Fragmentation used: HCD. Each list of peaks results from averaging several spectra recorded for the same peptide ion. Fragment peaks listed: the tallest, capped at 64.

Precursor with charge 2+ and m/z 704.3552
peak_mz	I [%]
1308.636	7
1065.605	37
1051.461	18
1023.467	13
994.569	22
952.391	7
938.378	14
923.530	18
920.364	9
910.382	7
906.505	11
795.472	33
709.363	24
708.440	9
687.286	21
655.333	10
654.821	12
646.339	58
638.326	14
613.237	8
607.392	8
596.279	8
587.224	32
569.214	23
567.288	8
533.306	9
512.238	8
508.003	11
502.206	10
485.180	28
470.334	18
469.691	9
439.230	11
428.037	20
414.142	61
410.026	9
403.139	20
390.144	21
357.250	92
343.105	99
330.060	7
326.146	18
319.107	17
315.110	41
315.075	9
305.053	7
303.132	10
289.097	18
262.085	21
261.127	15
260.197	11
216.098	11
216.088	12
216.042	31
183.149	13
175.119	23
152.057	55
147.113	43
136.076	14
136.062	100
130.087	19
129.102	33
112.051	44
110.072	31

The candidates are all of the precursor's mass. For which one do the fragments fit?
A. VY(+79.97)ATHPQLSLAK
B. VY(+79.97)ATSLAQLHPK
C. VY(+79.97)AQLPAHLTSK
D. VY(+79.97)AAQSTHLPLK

D - VY(+79.97)AAQSTHLPLK. Counting the matched b and y ions gives 8 for A, 8 for B, 8 for C and 20 for D.

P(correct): 99%
Marked peaks: 110.072 (Imm-H), 129.102 (y1-H2O), 130.087 (y1-NH3), 136.076 (Imm-Y), 147.113 (y1), 216.042 (Imm-Y(ph)), 216.098 (internal QS), 260.197 (y2), 315.075 (internal Y(+79.97)A), 315.110 (a2), 326.146 (internal STH), 343.105 (b2), 357.250 (y3), 414.142 (b3), 439.230 (internal STHL), 469.691 (b8^2), 470.334 (y4), 485.180 (b4), 533.306 (y10^2), 607.392 (y5), 613.237 (b5), 654.821 (y11^2), 655.333 (y11^2 13C), 708.440 (y6), 795.472 (y7), 906.505 (y8-NH3), 910.382 (a8), 920.364 (b8-H2O), 923.530 (y8), 938.378 (b8), 994.569 (y9), 1023.467 (a9), 1051.461 (b9), 1065.605 (y10), 1308.636 (y11)